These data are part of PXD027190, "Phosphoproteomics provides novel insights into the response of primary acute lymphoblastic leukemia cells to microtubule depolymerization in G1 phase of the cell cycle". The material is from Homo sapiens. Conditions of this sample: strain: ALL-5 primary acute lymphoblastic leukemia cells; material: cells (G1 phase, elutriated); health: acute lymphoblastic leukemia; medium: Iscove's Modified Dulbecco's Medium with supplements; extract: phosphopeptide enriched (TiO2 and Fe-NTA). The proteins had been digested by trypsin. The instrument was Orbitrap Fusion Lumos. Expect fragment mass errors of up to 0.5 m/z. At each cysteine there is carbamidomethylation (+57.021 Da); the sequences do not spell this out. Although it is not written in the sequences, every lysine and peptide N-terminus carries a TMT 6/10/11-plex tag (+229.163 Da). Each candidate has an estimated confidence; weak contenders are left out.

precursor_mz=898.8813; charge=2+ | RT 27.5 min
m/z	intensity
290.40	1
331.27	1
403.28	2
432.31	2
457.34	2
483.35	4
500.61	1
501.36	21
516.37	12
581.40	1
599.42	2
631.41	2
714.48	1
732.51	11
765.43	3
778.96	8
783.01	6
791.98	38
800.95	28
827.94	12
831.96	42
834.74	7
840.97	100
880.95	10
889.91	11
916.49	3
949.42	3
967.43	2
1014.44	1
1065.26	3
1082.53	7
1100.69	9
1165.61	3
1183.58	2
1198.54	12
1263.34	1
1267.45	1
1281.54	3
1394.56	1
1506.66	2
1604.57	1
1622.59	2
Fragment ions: 403.28 [y3], 516.37 [y4], 631.41 [y5], 732.51 [y6], 1198.54 [y10], 331.27 [b1], 432.31 [b2], 599.42 [b3], 1065.26 [b7], 1281.54 [b9], 1394.56 [b10], 916.49 [y8-H3PO4], 1100.69 [y10-H3PO4], 1267.45 [y11-H3PO4], 501.36 [b3-H3PO4], 765.43 [b5-H2O], 967.43 [b7-H3PO4], 1183.58 [b9-H3PO4], 889.91 [precursor-H2O²⁺]
Matches: {"TTS(+79.97)PSS(+79.97)DTDLLDR": "likely, 70%", "TTS(+79.97)PS(+79.97)SDTDLLDR": "long shot, 25%"}
Taxon: Homo sapiens